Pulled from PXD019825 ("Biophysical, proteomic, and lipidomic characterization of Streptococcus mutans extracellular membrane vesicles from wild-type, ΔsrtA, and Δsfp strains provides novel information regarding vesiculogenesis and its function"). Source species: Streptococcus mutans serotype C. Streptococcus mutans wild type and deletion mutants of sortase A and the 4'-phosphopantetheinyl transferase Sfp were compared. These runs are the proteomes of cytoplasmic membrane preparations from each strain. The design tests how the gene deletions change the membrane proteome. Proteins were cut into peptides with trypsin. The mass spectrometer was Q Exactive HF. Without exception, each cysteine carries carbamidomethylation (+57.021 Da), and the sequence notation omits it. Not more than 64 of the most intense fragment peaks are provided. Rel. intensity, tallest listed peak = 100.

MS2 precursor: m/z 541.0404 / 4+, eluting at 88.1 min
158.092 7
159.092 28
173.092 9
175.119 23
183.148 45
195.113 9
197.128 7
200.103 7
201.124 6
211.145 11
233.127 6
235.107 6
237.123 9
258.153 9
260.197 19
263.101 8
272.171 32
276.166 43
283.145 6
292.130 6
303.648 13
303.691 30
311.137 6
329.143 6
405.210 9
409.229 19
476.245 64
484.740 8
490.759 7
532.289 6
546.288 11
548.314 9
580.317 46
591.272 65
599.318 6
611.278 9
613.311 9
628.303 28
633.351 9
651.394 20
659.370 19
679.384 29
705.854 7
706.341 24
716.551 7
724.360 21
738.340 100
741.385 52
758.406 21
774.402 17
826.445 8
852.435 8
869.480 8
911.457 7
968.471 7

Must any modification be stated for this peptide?
None to report.

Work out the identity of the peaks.
175.119 -> y1 +R; 276.166 -> y2 +T; 405.210 -> y3 +E; 476.245 -> y4 +A; 591.272 -> y5 +D; 738.340 -> y6 +F; 628.303 -> b5; 741.385 -> b6 +I; 869.480 -> b7 +K; 599.318 -> b10^2+ +EAQ; 158.092 -> y1-NH3; 258.153 -> y2-H2O; 758.406 -> y13-H2O^2+; 611.278 -> b5-NH3; 724.360 -> b6-NH3; 490.759 -> b8-H2O^2+; 200.103 -> AQ internal; 235.107 -> FD-CO internal; 263.101 -> FD internal; 329.143 -> EAQ internal

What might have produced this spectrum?
QIRDDIKEAQLLFDAETR 0.90

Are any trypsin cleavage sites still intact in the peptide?
Count: 2. Location: after R3 and K7.

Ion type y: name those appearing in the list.
y1, y2, y3, y4, y5 and y6.